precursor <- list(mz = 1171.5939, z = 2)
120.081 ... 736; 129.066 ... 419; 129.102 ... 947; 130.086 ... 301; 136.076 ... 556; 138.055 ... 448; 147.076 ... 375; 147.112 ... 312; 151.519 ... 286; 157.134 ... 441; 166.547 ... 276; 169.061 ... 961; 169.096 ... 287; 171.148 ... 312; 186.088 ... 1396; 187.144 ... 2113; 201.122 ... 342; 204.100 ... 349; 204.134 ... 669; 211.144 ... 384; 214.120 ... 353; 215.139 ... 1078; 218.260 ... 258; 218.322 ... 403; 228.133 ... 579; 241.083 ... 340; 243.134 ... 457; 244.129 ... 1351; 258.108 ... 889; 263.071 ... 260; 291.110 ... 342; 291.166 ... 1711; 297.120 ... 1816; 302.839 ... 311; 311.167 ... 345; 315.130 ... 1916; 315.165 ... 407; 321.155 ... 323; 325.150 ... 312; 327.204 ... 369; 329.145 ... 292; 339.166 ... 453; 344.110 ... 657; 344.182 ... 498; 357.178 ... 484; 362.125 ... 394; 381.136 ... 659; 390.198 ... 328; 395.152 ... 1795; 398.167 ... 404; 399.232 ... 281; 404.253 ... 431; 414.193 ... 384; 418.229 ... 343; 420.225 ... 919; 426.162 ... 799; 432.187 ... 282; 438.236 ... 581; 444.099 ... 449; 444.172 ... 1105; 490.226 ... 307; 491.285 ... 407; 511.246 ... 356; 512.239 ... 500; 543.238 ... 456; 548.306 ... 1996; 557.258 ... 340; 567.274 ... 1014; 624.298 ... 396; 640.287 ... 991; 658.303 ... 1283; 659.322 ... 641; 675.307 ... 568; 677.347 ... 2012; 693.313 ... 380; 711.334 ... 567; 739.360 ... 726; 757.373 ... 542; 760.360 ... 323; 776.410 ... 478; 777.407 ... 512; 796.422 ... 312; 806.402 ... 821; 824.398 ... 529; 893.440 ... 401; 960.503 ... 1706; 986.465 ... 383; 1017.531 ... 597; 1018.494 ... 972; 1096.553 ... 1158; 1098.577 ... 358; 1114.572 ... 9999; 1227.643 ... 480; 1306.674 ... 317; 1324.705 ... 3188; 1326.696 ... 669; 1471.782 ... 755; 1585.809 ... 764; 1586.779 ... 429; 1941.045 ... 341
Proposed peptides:
#1 TIEGQEVNFPLPGPSVEGSLSGK	confident, 99%
Modified residues: none | Matched intensity: 65% | Backbone bonds with an ion: 18 of 22 | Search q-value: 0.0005 | From protein: Extracellular protein, putative (AFUA_6G10930, Q4WM72) | Location: 199-221 | Measured neutral mass: 2341.173 Da
Labelled peaks: F immonium at 120.081 | y1-H2O at 129.102 | y1-NH3 at 130.086 | y1 at 147.112 | internal GQ at 186.088 | a2 at 187.144 | internal SL at 201.122 | y2 at 204.134 | internal PL at 211.144 | internal VN at 214.120 | b2 at 215.139 | internal IE at 243.134 | internal QE at 258.108 | y3 at 291.166 | internal EGQ-H2O at 297.120 | internal EGQ at 315.130 | internal PGPS at 339.166 | b3 at 344.182 | internal QEV at 357.178 | y4 at 404.253 | internal PGPSV at 438.236 | internal EGQE at 444.172 | internal EVNF at 490.226 | y5 at 491.285 | b5-H2O at 511.246 | b5-NH3 at 512.239 | y6 at 548.306 | internal PSVEGS at 557.258 | internal PGPSVE at 567.274 | b6-H2O at 640.287 | b6 at 658.303 | y7 at 677.347 | b7-H2O at 739.360 | b7 at 757.373 | y8 at 776.410 | y10 at 960.503 | y11 at 1017.531 | b9 at 1018.494 | y12-H2O at 1096.553 | y12 at 1114.572 | y13 at 1227.643 | y14 at 1324.705 | y15 at 1471.782 | y16 at 1585.809

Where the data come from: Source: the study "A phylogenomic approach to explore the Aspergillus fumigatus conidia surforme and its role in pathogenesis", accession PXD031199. Protease: trypsin. Instrument of acquisition: Q Exactive HF.